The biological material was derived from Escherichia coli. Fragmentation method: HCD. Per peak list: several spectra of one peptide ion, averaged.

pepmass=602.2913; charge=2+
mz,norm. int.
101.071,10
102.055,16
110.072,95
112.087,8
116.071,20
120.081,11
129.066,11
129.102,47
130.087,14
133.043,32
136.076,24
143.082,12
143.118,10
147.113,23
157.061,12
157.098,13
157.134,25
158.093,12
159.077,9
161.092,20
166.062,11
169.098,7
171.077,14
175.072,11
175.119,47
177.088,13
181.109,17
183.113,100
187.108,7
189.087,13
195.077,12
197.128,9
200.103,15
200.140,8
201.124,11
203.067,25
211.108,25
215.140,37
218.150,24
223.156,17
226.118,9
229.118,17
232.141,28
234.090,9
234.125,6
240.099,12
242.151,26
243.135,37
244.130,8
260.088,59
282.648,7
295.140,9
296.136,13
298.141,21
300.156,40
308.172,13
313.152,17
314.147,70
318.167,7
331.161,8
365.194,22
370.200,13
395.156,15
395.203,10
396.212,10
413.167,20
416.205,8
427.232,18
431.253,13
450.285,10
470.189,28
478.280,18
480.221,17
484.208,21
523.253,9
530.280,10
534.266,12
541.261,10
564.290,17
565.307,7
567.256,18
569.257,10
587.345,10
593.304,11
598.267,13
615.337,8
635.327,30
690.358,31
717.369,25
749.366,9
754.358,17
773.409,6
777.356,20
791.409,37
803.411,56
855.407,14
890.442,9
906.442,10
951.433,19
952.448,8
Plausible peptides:
#1 Q[Gln->pyro-Glu]VSDGVAHIHAS, 0.99
Mods: cyclisation to pyroglutamate on Q1
Theoretical neutral mass: 1202.5680 Da
Protein's organism: Escherichia coli
Order not shown by the fragments: Q1-V2, A11-S12
Annotation: 110.072 = Imm-H; 159.077 = y2-H2O; 177.088 = y2; 183.113 = a2; 211.108 = b2; 260.088 = SDG internal; 296.136 = y3-H2O; 298.141 = b3; 308.172 = VAH internal; 314.147 = y3; 318.167 = y6++; 365.194 = GVAH internal; 395.156 = b4-H2O; 396.212 = y8++; 413.167 = b4; 427.232 = y4; 470.189 = b5; 541.261 = b11-NH3++; 564.290 = y5; 569.257 = b6; 635.327 = y6; 749.366 = a8; 773.409 = y8-H2O; 777.356 = b8; 890.442 = b9; 906.442 = y9